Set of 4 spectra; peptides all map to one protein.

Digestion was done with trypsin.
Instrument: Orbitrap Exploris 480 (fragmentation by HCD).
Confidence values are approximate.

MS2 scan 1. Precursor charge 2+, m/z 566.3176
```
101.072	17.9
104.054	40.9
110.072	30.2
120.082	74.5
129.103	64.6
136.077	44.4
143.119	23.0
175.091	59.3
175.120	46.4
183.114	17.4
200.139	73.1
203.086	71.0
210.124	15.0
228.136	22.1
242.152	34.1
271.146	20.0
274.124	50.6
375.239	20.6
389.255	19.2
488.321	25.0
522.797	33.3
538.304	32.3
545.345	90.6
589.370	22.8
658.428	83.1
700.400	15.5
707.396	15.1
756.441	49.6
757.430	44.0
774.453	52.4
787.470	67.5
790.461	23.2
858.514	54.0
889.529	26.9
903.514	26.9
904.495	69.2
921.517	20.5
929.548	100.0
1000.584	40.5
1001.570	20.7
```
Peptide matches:
#1 MAAAELGISIR (confidence 0.99)
Peak annotations:
- 104.054: immonium M
- 175.091: a2
- 175.120: y1
- 203.086: b2
- 274.124: b3
- 375.239: y3
- 488.321: y4
- 545.345: y5
- 658.428: y6
- 787.470: y7
- 858.514: y8
- 929.548: y9
- 1000.584: y10

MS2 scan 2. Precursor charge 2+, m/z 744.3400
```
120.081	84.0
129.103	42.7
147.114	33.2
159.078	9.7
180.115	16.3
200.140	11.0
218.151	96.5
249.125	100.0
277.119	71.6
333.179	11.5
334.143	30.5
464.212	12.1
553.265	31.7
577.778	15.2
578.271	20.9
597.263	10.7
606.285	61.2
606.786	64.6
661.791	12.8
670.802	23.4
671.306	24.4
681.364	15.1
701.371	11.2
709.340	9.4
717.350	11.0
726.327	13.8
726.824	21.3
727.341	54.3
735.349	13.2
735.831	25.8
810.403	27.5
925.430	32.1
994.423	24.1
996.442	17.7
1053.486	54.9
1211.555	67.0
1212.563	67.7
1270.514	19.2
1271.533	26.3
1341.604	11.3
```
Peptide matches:
#1 FEGTGADEKGYDAK (confidence 0.99)
Peak annotations:
- 120.081: immonium F
- 129.103: y1-H2O
- 147.114: y1
- 159.078: internal GT
- 200.140: y2-H2O
- 218.151: y2
- 249.125: a2
- 277.119: b2
- 333.179: y3
- 334.143: b3
- 553.265: y5
- 577.778: y11++
- 606.285: y12++
- 606.786: y12++ 13C
- 661.791: y13-H2O++
- 670.802: y13++
- 671.306: y13++ 13C
- 681.364: y6
- 735.831: prec-NH3++
- 810.403: y7
- 925.430: y8
- 1053.486: y10
- 1211.555: y12
- 1212.563: y12 13C
- 1270.514: b12

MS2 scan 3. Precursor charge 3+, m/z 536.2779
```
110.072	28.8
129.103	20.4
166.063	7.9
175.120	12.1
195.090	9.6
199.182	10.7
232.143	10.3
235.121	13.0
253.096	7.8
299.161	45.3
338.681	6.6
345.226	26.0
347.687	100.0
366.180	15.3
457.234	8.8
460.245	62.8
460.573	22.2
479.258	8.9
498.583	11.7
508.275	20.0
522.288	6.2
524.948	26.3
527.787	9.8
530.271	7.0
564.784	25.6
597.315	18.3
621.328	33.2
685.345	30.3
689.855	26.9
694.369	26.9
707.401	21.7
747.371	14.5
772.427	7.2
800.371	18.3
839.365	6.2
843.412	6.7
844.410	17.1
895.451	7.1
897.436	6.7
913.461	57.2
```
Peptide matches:
#1 IDHLYRDPHDIGR (confidence 0.99)
Peak annotations:
- 110.072: immonium H
- 175.120: y1
- 232.143: y2
- 235.121: internal PH
- 253.096: internal DH
- 299.161: y5++
- 338.681: y6-H2O++
- 345.226: y3
- 347.687: y6++
- 366.180: b3
- 457.234: b7++
- 498.583: y12+++
- 530.271: prec-H2O+++
- 564.784: y9++
- 597.315: y5
- 621.328: y10++
- 689.855: y11++
- 694.369: y6
- 747.371: y12++
- 895.451: b7-H2O
- 913.461: b7

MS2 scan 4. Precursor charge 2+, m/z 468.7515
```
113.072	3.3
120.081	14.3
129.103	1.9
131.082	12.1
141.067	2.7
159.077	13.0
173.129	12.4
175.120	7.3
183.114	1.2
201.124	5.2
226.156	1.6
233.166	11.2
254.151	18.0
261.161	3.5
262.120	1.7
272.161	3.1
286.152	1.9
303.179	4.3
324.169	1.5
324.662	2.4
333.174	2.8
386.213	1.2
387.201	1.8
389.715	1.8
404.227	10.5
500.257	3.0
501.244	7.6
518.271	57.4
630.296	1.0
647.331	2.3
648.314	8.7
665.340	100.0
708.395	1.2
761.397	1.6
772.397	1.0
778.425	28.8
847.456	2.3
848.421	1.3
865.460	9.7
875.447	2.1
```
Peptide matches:
#1 ASLFNTQR (confidence 0.99)
Peak annotations:
- 120.081: immonium F
- 131.082: a2
- 141.067: b2-H2O
- 159.077: b2
- 173.129: internal SL-CO
- 175.120: y1
- 183.114: internal SL-H2O
- 201.124: internal SL
- 233.166: internal LF-CO
- 254.151: b3-H2O
- 261.161: internal LF
- 262.120: internal FN
- 272.161: b3
- 286.152: y2-NH3
- 303.179: y2
- 324.169: y5-H2O++
- 324.662: y5-NH3++
- 333.174: y5++
- 386.213: y3-H2O
- 387.201: y3-NH3
- 389.715: y6++
- 404.227: y3
- 500.257: y4-H2O
- 501.244: y4-NH3
- 518.271: y4
- 647.331: y5-H2O
- 648.314: y5-NH3
- 665.340: y5
- 761.397: y6-NH3
- 778.425: y6
- 865.460: y7

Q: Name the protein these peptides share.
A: GDP-mannose 4,6-dehydratase (gmd, A0A4P6HLG2, Solidesulfovibrio carbinolicus).

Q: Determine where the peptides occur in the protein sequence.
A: ASLFNTQR (37-44), IDHLYRDPHDIGR (45-57), MAAAELGISIR (266-276), FEGTGADEKGYDAK (277-290).

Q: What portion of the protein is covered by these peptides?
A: The peptides include 46 of the 363 residues of the protein (13%).